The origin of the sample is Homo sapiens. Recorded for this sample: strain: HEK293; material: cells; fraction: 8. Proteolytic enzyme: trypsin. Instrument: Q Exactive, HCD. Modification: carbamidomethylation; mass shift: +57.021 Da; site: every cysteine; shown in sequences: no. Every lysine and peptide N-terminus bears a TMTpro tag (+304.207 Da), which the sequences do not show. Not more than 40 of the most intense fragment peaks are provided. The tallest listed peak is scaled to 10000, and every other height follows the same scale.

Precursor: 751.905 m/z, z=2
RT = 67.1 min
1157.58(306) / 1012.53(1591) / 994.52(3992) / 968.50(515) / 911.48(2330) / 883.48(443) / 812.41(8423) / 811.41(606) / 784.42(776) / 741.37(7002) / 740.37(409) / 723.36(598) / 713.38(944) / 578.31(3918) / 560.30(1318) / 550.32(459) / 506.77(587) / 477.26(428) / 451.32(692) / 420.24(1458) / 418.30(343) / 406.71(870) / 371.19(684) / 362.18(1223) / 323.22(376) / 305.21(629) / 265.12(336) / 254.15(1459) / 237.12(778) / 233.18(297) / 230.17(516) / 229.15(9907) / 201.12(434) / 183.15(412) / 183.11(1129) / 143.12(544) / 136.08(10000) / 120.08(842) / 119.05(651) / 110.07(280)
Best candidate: DGTYAVTYVPL [0.99]
Modified residues: only the fixed ones
Calculated mass: 1501.7989 Da
Intensity explained: 83%
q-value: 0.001
From protein: Filamin-B (FLNB, O75369)
Taxon: Homo sapiens
Termini: one end was not made by the enzyme
Order taken from the database: Y8-V9, P10-L11
Peak annotations: 229.15: y2, 420.24: b1, 477.26: b2, 578.31: b3, 741.37: b4, 812.41: b5, 911.48: b6, 1012.53: b7, 560.30: b3-H2O, 723.36: b4-H2O, 994.52: b7-H2O, 1157.58: b8-H2O, 550.32: a3, 713.38: a4, 784.42: a5, 883.48: a6, 183.11: int. VT-H2O, 201.12: int. VT, 237.12: int. TY-CO, 265.12: int. TY, 136.08: immonium Y, 305.21: intact tag